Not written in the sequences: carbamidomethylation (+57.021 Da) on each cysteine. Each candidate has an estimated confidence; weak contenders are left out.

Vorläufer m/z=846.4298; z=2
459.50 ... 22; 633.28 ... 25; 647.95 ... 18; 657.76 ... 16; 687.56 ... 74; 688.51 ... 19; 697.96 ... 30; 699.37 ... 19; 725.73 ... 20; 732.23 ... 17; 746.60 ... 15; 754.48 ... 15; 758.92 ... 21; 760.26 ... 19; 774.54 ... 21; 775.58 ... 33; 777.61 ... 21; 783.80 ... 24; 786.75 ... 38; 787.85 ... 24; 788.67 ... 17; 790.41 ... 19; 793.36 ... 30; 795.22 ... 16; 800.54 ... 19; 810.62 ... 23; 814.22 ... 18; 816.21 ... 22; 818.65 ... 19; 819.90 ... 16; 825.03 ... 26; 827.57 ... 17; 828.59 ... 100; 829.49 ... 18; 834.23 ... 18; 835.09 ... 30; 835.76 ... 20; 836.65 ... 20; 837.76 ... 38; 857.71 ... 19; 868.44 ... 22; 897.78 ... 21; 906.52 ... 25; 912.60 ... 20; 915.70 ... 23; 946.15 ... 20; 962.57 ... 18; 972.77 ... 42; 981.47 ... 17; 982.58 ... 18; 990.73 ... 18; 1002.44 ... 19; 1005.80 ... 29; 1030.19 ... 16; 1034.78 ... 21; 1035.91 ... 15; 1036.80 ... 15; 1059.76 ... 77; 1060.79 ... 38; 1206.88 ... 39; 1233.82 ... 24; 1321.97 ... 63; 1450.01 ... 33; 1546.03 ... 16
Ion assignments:
459.50: y4
633.28: b6
687.56: y6
688.51: y6 isotope
725.73: y14++
786.75: y7
787.85: y7 isotope
835.76: b8
837.76: prec-H2O++
857.71: y8
906.52: b9
972.77: y9
1005.80: b10
1059.76: y10
1060.79: y10 isotope
1206.88: y11
1233.82: b12
1321.97: y12
1450.01: y14
1546.03: b15
Peptide: IEGADFSDAVLDLAQK - 0.99
Mods: none
Mass error: +2.2 ppm
Explained intensity: 42%
Backbone bonds with an ion: 10 of 15
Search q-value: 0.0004
Neutral mass: 1690.845 Da
Order not shown by the fragments: I1-E2, G3-A4, L11-D12, L13-Q15

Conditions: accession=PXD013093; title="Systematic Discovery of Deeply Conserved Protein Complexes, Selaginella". The sample material stems from Selaginella moellendorffii. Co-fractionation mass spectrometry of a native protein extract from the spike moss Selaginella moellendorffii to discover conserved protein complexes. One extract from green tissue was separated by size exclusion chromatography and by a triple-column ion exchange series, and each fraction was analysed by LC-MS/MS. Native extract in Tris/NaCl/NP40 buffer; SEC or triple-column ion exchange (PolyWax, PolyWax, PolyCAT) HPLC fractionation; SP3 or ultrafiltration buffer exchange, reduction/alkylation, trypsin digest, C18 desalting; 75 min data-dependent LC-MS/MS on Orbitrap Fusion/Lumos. Experimental condition: run type: fraction series; material: green tissue; extract: native protein extract, size exclusion chromatography; fraction: SEC fraction 33. Digestion protease: trypsin. Note that the instrument was Orbitrap Fusion Lumos. Fragment m/z values are accurate only to about 0.5.